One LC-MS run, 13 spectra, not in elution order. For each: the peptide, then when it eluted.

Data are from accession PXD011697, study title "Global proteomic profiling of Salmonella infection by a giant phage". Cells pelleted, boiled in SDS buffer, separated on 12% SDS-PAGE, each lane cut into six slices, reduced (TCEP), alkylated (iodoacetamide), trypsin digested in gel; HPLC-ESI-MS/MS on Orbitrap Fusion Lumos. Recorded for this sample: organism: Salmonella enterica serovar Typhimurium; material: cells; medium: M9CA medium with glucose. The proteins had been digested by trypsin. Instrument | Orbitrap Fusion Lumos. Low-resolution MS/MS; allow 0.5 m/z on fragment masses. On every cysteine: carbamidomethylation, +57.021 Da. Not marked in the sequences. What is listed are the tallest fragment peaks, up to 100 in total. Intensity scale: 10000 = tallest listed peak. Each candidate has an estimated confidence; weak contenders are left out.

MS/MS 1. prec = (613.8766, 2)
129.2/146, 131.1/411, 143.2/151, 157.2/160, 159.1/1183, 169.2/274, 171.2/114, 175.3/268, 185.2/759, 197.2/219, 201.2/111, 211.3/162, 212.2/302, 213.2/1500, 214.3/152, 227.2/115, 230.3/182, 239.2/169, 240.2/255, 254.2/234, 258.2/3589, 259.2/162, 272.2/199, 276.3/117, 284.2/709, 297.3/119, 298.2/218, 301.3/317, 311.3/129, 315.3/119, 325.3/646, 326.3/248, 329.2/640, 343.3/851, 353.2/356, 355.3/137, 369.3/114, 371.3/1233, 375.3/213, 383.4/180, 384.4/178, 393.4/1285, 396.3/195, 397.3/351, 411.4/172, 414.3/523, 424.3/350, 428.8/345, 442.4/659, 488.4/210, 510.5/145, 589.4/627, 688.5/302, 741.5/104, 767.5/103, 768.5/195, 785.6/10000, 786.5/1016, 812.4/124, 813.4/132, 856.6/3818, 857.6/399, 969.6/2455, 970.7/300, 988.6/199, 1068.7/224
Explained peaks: y1 at 175.3, y3 at 375.3, y4 at 488.4, y5 at 589.4, y6 at 688.5, y7 at 785.6, y7(2+) at 393.4, y8 at 856.6, y8(2+) at 428.8, y9 at 969.6, y10 at 1068.7, b2 at 159.1, b3 at 258.2, b4 at 371.3, b5 at 442.4, b3-H2O at 240.2, b4-H2O at 353.2, b5-H2O at 424.3, a2 at 131.1, a4 at 343.3, a5 at 414.3, y7 isotope at 786.5, y8 isotope at 857.6, y9 isotope at 970.7
Leading candidate: SAVLAPVTIVTR
Reliability: 99%
Recorded at 61.6 min

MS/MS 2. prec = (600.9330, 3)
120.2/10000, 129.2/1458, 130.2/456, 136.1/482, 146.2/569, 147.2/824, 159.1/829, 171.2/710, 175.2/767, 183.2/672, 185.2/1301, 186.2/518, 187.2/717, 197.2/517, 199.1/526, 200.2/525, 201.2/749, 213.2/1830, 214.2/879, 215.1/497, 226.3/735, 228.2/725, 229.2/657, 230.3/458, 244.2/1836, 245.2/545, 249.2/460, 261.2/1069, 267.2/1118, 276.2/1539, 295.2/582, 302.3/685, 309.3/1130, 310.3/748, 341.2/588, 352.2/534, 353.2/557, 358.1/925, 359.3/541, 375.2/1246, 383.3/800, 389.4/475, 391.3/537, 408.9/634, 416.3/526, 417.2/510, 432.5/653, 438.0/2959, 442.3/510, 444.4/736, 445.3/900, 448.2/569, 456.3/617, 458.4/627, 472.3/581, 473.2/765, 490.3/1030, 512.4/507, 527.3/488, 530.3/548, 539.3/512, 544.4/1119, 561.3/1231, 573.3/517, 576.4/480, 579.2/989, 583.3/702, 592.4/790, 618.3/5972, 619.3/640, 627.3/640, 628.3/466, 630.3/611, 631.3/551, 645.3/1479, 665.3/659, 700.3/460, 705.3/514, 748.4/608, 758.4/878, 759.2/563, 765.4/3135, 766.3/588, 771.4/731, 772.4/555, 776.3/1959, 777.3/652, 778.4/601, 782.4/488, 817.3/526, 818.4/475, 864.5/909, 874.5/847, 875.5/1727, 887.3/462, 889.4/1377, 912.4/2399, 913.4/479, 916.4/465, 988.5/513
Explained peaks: y1 at 147.2, y2 at 261.2, y3 at 375.2, y4 at 490.3, y5 at 561.3, y6 at 618.3, y7 at 765.4, y7(2+) at 383.3, y8 at 912.4, y10(2+) at 579.2, b2 at 159.1, b4 at 358.1, b6 at 530.3, b7 at 645.3, b8 at 776.3, b9 at 889.4, b9(2+) at 445.3, y1-H2O at 129.2, y2-NH3 at 244.2, immonium F at 120.2, y6 isotope at 619.3, y7 isotope at 766.3, b8 isotope at 777.3, y8 isotope at 913.4
Leading candidate: TGAQDGDMIFFGADNNK
Reliability: 99%
Recorded at 65.6 min

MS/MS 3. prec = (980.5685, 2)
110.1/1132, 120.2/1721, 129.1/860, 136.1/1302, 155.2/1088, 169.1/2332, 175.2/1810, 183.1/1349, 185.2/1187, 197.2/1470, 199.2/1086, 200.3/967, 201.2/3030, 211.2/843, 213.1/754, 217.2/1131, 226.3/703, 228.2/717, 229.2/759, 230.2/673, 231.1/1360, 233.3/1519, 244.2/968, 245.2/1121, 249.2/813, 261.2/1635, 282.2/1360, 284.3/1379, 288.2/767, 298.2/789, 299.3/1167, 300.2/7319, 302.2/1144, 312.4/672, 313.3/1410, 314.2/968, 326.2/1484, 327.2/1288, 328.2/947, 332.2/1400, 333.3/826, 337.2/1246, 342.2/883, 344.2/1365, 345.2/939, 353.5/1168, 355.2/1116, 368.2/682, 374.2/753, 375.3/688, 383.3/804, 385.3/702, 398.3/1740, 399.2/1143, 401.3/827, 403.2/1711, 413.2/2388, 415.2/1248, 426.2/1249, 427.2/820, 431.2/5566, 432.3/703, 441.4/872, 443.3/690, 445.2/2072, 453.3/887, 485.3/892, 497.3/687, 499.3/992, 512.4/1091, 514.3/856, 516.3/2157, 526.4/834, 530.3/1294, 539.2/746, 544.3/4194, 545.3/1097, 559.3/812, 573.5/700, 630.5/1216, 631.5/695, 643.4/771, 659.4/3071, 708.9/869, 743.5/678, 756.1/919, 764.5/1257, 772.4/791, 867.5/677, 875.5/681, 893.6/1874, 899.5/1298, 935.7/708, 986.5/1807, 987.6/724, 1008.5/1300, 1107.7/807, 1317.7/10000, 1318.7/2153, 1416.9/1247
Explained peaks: y1 at 175.2, y2 at 288.2, y3 at 401.3, y4 at 514.3, y6 at 764.5, y7 at 893.6, y8 at 1008.5, y9 at 1107.7, y11 at 1317.7, y11(2+) at 659.4, y12 at 1416.9, b2 at 201.2, b3 at 300.2, b4 at 431.2, b5 at 544.3, b6 at 643.4, y3-H2O at 383.3, y4-NH3 at 497.3, y7-H2O at 875.5, b2-H2O at 183.1, b3-H2O at 282.2, b4-H2O at 413.2, b5-H2O at 526.4, a4 at 403.2, a5 at 516.3, immonium H at 110.1, b4 isotope at 432.3, b5 isotope at 545.3, y11 isotope at 1318.7
Leading candidate: EAVMIVPIVDEHLILIR
Reliability: 99%
Recorded at 97.3 min

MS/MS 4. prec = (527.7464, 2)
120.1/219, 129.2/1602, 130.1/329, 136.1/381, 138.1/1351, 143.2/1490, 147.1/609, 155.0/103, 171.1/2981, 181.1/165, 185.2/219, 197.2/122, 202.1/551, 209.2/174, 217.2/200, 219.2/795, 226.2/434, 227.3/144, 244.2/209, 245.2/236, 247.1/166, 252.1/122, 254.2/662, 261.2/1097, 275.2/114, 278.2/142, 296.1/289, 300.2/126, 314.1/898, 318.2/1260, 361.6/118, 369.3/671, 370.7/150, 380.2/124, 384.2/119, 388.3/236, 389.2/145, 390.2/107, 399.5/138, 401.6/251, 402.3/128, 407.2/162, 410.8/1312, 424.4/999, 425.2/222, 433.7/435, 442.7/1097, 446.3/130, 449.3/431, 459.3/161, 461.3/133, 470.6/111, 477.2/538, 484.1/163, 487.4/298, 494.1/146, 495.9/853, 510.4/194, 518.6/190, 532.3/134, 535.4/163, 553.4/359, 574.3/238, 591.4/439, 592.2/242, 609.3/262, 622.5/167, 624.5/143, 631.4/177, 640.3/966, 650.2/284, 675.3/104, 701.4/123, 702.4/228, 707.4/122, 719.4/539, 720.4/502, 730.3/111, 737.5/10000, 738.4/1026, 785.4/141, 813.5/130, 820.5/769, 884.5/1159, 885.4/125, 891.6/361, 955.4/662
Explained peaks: y1 at 147.1, y2 at 261.2, y3 at 424.4, y4 at 553.4, y5 at 640.3, y6 at 737.5, y6(2+) at 369.3, y7 at 884.5, y7(2+) at 442.7, y8 at 955.4, b2 at 171.1, b3 at 318.2, y1-H2O at 129.2, y2-NH3 at 244.2, y6-H2O at 719.4, a2 at 143.2, immonium Y at 136.1, y3 isotope at 425.2, y6 isotope at 738.4, y7 isotope at 885.4
Leading candidate: VAM(+15.99)PSEYNK
Reliability: 99%
Recorded at 30.0 min

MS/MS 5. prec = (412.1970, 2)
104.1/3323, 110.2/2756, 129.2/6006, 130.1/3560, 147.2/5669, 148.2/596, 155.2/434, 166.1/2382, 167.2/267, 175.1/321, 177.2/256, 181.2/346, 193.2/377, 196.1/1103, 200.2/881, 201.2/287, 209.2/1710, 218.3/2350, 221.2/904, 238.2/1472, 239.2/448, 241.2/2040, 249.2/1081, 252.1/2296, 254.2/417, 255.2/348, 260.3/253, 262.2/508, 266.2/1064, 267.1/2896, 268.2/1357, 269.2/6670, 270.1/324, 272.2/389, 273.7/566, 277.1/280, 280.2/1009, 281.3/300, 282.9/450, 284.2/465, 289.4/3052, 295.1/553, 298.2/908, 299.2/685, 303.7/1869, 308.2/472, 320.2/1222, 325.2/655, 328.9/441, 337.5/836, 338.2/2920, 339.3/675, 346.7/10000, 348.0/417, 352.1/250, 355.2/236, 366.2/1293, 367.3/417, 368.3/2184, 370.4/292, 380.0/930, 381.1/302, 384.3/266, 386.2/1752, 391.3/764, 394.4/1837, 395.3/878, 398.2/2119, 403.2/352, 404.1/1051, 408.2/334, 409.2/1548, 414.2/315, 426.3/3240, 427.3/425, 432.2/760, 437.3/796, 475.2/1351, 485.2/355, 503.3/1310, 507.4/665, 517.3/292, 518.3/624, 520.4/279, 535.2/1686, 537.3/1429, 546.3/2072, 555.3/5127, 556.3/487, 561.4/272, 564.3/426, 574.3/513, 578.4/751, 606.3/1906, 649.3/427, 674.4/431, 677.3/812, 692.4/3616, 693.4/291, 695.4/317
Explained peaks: y1 at 147.2, y2 at 218.3, y3 at 289.4, y4 at 426.3, y5 at 555.3, y6 at 692.4, y6(2+) at 346.7, b2 at 269.2, b3 at 398.2, b4 at 535.2, b5 at 606.3, b6 at 677.3, y1-H2O at 129.2, y2-H2O at 200.2, y3-NH3 at 272.2, y5-H2O at 537.3, y6-H2O at 674.4, b4-H2O at 517.3, a2 at 241.2, immonium H at 110.2, y4 isotope at 427.3, y5 isotope at 556.3, y6 isotope at 693.4
Leading candidate: MHEHAAK
Reliability: 99%
Recorded at 25.2 min

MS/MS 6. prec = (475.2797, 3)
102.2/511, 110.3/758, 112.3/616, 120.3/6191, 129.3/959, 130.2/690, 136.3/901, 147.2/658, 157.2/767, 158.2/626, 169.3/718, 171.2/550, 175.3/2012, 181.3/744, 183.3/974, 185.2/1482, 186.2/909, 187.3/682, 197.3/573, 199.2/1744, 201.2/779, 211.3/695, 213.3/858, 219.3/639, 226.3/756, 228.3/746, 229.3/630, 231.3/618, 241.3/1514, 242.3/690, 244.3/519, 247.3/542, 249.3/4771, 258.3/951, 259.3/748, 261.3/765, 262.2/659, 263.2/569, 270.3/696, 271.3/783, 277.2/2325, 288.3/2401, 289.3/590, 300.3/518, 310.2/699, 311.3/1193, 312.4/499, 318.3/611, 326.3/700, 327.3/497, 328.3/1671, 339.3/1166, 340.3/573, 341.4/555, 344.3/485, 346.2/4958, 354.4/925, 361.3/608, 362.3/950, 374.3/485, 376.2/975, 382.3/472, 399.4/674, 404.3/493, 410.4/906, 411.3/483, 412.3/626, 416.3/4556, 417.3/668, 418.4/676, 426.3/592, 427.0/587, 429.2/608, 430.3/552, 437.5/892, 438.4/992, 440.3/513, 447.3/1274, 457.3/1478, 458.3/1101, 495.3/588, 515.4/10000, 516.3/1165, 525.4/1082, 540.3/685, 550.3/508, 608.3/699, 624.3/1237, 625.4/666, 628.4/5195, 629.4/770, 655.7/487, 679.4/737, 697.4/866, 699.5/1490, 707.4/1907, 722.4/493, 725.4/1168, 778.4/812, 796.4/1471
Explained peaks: y1 at 175.3, y2 at 288.3, y3 at 416.3, y4 at 515.4, y4(2+) at 258.3, y5 at 628.4, y6 at 699.5, y10(2+) at 550.3, b5 at 438.4, b6 at 495.3, b7 at 624.3, b8 at 725.4, b9 at 796.4, b8-H2O at 707.4, b8-H2O(2+) at 354.4, b9-H2O at 778.4, y3 isotope at 417.3, y4 isotope at 516.3, y5 isotope at 629.4
Leading candidate: VPAGIGETAIVQIR
Reliability: 99%
Recorded at 63.2 min

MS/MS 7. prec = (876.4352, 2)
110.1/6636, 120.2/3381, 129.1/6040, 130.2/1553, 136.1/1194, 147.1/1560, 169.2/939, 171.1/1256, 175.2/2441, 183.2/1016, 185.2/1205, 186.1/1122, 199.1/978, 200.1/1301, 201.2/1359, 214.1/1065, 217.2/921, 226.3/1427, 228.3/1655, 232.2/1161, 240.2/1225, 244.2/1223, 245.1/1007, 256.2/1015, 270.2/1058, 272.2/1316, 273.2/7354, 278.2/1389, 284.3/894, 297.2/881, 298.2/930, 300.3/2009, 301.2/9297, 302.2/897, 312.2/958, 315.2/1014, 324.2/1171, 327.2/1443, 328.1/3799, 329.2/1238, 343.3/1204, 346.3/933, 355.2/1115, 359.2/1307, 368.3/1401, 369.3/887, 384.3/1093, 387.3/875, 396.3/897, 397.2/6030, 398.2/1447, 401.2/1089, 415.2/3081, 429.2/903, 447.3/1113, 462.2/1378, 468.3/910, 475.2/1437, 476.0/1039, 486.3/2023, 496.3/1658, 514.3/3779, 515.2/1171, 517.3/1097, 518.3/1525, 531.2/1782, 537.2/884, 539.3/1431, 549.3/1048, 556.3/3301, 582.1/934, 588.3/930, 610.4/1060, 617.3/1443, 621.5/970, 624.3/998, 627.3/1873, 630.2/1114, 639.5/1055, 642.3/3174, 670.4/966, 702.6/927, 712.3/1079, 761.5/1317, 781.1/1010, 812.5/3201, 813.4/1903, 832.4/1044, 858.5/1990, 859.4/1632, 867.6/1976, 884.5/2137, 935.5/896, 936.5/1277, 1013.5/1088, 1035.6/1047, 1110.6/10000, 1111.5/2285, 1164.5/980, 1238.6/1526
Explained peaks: y1 at 175.2, y2 at 232.2, y4 at 346.3, y6 at 556.3, y7 at 627.3, y8 at 813.4, y9 at 884.5, y10 at 1013.5, y11 at 1110.6, y12 at 1238.6, b2 at 301.2, b3 at 415.2, b4 at 514.3, b5 at 642.3, y2-H2O at 214.1, y4-H2O at 328.1, y6-NH3 at 539.3, y7-NH3 at 610.4, b3-H2O at 397.2, b4-H2O at 496.3, b5-H2O at 624.3, a2 at 273.2, a3 at 387.3, a4 at 486.3, precursor-H2O(2+) at 867.6, immonium Y at 136.1, b4 isotope at 515.2, y11 isotope at 1111.5
Leading candidate: HYNVQPEAWAPLGGGR
Reliability: 99%
Recorded at 59.3 min

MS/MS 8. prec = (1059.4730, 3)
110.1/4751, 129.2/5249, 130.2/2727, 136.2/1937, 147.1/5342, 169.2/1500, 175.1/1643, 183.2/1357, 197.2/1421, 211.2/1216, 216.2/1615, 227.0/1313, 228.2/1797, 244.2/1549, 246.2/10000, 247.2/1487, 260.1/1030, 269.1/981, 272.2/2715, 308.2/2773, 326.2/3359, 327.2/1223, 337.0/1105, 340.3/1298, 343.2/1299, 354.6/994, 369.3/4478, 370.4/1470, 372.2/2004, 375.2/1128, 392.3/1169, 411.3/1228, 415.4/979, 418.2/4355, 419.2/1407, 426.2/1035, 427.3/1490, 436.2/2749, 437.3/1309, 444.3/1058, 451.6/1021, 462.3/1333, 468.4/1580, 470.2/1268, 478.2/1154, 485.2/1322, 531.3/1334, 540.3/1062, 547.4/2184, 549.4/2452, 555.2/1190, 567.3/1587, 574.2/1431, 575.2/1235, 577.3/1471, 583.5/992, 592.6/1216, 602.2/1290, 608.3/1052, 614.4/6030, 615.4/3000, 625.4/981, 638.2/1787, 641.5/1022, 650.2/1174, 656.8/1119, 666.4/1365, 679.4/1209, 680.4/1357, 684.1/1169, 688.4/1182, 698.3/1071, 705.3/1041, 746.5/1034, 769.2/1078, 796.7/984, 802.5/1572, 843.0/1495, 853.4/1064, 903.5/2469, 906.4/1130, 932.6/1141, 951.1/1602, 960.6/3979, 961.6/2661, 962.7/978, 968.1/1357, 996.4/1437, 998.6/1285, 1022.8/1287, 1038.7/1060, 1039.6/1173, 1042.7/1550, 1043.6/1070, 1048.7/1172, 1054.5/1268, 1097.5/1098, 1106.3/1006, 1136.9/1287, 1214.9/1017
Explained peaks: y1 at 147.1, y2 at 246.2, y4 at 418.2, y6 at 614.4, y8 at 802.5, y9 at 903.5, y10 at 960.6, y11 at 1097.5, b2 at 308.2, b3 at 436.2, b5 at 638.2, b6 at 769.2, b7 at 906.4, y1-H2O at 129.2, y2-H2O at 228.2, y3-H2O at 343.2, immonium H at 110.1, immonium Y at 136.2, y6 isotope at 615.4, y10 isotope at 961.6
Leading candidate: CM(+15.99)QMAMHGVNTPIDYLNSHGTSTPVGDVK
Reliability: 90%
Recorded at 69.8 min

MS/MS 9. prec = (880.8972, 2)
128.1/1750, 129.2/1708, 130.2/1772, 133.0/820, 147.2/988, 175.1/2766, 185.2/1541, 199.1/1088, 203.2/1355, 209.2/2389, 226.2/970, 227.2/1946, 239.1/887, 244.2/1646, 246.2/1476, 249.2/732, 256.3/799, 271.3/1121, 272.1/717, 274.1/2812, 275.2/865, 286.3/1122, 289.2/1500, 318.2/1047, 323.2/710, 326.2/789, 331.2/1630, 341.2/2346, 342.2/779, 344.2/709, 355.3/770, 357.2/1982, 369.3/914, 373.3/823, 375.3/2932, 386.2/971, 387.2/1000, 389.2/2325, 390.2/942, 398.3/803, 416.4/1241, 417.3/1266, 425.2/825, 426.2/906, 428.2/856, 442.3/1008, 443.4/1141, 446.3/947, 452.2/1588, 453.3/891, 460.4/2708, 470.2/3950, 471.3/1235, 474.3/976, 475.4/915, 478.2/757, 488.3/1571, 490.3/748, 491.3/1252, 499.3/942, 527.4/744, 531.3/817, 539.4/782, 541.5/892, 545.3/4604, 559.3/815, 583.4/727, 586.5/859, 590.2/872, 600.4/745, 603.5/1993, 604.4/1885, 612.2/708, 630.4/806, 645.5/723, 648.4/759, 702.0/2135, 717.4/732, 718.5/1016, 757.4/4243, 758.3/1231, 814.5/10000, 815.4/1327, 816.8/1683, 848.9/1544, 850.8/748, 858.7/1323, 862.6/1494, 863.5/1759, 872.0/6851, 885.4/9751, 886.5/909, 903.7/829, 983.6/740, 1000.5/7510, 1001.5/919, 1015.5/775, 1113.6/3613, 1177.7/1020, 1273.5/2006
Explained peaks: y2 at 289.2, y3 at 417.3, y4 at 545.3, y6 at 757.4, y7 at 814.5, y8 at 885.4, y8(2+) at 443.4, y9 at 1000.5, y10 at 1113.6, y11 at 1273.5, b2 at 203.2, b3 at 318.2, b4 at 375.3, b5 at 488.3, b6 at 648.4, y2-H2O at 271.3, y4-H2O at 527.4, y9-NH3 at 983.6, b2-H2O at 185.2, b4-H2O at 357.2, b5-H2O at 470.2, a5 at 460.4, y1 or a2 at 175.1, precursor-H2O(2+) at 872.0, b5-H2O isotope at 471.3, y6 isotope at 758.3, y7 isotope at 815.4, y8 isotope at 886.5, y9 isotope at 1001.5
Leading candidate: TTDGLCLDAGPDQQNR
Reliability: 99%
Recorded at 47.6 min

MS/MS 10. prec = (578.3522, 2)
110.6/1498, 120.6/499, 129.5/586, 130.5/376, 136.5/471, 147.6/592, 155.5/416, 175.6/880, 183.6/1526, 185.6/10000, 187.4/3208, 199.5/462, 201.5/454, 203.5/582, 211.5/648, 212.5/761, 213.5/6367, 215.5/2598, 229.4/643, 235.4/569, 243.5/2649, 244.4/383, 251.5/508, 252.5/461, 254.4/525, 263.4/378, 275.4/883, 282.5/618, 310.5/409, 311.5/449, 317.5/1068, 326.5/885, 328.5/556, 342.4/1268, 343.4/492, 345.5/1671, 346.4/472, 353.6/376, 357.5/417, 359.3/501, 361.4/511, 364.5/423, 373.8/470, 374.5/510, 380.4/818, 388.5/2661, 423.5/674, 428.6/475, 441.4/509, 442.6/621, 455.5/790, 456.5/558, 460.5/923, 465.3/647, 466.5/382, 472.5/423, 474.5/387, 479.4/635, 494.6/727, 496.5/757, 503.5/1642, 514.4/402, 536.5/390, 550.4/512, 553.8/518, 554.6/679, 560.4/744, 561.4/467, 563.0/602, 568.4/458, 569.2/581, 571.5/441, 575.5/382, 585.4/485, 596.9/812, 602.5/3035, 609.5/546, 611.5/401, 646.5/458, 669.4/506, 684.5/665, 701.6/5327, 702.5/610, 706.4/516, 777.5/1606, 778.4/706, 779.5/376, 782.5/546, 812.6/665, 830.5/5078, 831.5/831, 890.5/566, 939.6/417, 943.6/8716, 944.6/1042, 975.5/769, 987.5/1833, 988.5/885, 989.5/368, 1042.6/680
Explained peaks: y3 at 317.5, y4 at 388.5, y5 at 503.5, y6 at 602.5, y7 at 701.6, y8 at 830.5, y9 at 943.6, b2 at 213.5, b3 at 326.5, b4 at 455.5, b5 at 554.6, y7-NH3 at 684.5, y7-H2O(2+) at 342.4, b5-H2O at 536.5, a2 at 185.6, y5-H2O(2+) or y2-NH3 at 243.5, y7 isotope at 702.5, y8 isotope at 831.5, y9 isotope at 944.6
Leading candidate: LVLEVVDAGIK
Reliability: 99%
Recorded at 70.2 min

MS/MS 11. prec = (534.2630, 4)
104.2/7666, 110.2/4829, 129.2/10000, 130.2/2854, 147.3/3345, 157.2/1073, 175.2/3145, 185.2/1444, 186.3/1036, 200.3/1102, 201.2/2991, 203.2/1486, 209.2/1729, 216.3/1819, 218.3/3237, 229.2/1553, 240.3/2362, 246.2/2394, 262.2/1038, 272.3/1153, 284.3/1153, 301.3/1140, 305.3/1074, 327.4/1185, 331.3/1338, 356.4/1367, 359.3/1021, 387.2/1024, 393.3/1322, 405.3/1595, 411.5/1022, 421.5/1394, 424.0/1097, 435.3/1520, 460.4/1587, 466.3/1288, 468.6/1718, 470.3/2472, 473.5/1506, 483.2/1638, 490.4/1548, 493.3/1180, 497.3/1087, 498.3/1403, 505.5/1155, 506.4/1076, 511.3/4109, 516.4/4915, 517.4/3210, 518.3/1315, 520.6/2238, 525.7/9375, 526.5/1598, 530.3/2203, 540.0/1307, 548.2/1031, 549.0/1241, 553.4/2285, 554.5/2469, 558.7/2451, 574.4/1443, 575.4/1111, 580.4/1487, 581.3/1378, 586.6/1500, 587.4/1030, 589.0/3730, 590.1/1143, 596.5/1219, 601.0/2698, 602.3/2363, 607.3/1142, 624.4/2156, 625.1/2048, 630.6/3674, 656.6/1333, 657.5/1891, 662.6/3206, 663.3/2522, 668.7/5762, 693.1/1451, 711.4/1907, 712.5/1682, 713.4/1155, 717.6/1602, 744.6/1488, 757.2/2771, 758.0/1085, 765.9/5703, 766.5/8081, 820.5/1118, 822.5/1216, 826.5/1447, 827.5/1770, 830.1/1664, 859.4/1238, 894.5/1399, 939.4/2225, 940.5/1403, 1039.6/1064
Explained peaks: y1 at 147.3, y2 at 218.3, y3 at 331.3, y4 at 460.4, y5 at 574.4, y6 at 711.4, y7 at 826.5, y9 at 1039.6, y9(2+) at 520.6, y10(2+) at 589.0, y11(2+) at 624.4, y13(2+) at 717.6, y14(2+) at 765.9, y15(2+) at 830.1, y17(3+) at 630.6, y18(3+) at 668.7, b2 at 246.2, y1-H2O at 129.2, y2-H2O at 200.3, y14(3+) or y9-H2O(2+) at 511.3, immonium M at 104.2, immonium H at 110.2
Leading candidate: MNTEKPSVAHNVDHNEIAK
Reliability: 99%
Recorded at 38.3 min

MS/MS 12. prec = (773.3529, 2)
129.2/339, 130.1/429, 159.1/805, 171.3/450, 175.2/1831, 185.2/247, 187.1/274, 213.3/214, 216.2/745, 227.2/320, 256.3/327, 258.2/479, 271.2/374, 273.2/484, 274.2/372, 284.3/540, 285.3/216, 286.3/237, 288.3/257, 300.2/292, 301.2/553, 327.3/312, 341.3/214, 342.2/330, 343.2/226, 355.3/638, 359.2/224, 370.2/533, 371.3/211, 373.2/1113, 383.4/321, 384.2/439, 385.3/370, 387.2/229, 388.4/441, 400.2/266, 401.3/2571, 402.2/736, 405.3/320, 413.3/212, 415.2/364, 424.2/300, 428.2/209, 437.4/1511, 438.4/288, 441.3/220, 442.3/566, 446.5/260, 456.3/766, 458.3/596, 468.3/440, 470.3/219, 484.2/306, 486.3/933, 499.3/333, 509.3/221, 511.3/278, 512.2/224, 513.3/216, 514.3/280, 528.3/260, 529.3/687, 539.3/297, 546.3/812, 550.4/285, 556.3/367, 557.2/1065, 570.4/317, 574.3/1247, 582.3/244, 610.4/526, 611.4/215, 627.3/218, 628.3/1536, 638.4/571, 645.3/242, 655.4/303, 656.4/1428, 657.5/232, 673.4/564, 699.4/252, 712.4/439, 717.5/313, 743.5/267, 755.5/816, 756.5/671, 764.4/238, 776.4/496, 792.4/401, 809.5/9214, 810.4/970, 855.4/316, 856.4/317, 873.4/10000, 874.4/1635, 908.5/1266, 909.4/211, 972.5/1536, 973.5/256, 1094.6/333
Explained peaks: y1 at 175.2, y4 at 550.4, y6 at 776.4, y7 at 873.4, y7(2+) at 437.4, y8 at 972.5, b5 at 574.3, b6 at 673.4, y7-H2O at 855.4, b3-H2O at 256.3, b4-H2O at 370.2, b5-H2O at 556.3, b5-NH3 at 557.2, b6-H2O at 655.4, b6-NH3 at 656.4, a5 at 546.3, immonium W at 159.1, b6-NH3 isotope at 657.5, y7 isotope at 874.4, y8 isotope at 973.5
Leading candidate: GDTNWVPPEM(+15.99)VER
Reliability: 99%
Recorded at 52.5 min

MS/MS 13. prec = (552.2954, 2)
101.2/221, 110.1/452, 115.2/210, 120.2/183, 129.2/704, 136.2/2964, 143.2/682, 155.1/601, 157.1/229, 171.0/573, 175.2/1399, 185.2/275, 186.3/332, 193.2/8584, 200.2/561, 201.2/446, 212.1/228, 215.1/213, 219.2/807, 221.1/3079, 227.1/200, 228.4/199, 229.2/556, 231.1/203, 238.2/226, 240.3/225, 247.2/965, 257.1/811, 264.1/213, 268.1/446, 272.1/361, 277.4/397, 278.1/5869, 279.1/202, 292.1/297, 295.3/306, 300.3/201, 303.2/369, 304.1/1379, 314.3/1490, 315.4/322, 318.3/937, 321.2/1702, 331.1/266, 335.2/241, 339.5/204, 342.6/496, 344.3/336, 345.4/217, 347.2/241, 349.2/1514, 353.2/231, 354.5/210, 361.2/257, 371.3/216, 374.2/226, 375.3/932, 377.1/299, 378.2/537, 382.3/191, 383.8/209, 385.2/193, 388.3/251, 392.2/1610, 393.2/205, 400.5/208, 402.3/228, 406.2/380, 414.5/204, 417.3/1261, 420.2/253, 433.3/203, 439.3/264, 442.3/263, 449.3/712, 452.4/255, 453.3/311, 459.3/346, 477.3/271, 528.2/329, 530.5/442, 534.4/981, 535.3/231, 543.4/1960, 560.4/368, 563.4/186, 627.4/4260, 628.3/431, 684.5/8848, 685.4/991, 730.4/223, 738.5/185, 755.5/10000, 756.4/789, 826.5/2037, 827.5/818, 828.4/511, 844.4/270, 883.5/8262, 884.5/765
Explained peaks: y1 at 175.2, y2 at 304.1, y3 at 417.3, y5 at 627.4, y5(2+) at 314.3, y6 at 684.5, y7 at 755.5, y8 at 826.5, y9 at 883.5, b2 at 221.1, b3 at 278.1, b4 at 349.2, b5 at 420.2, b6 at 477.3, y1-H2O at 157.1, y7-NH3 at 738.5, b4-H2O at 331.1, b5-H2O at 402.3, b6-H2O at 459.3, a2 at 193.2, a4 at 321.2, a5 at 392.2, precursor-H2O(2+) at 543.4, immonium Y at 136.2, y5 isotope at 628.3, y6 isotope at 685.4, y7 isotope at 756.4, y8 isotope at 827.5, y9 isotope at 884.5
Leading candidate: GYGAAGPIIER
Reliability: 99%
Recorded at 48.6 min